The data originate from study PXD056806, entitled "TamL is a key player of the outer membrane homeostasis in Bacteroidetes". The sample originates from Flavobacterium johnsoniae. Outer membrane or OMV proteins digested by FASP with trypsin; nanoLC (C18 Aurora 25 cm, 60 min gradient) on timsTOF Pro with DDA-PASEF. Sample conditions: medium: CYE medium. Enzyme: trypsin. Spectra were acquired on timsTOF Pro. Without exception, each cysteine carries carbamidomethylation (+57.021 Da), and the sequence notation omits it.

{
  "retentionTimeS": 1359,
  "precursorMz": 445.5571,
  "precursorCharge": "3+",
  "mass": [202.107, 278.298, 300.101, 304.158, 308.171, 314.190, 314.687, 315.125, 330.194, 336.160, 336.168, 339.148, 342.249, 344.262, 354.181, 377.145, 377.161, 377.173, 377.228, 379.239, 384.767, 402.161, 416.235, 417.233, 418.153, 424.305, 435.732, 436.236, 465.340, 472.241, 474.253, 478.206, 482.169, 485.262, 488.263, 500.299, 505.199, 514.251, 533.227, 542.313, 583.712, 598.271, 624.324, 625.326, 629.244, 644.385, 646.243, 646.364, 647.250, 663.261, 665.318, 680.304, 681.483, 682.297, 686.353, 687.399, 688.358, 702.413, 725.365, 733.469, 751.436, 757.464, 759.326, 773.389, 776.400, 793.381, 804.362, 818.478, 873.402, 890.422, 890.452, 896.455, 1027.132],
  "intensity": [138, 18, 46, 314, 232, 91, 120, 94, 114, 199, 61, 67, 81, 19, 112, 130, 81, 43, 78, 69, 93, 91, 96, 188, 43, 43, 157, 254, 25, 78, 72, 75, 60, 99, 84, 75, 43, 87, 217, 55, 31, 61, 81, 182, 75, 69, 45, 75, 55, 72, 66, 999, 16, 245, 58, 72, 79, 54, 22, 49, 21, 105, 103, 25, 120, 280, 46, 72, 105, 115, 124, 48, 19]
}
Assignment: HIGHPLFNDER
Probability correct: 99%
Other candidates: nothing close
Chemical formula: C59H87N19O17; Backbone bonds with an ion: 6 of 10; Order not shown by the fragments: H1-G3, N8-D9, E10-R11
Assignments:
* 304.158 = y2
* 308.171 = b3
* 377.145 = FND internal
* 402.161 = y3-NH3
* 514.251 = y8++
* 533.227 = y4
* 663.261 = y5-NH3
* 680.304 = y5
* 793.381 = y6
* 873.402 = y7-NH3
* 890.422 = y7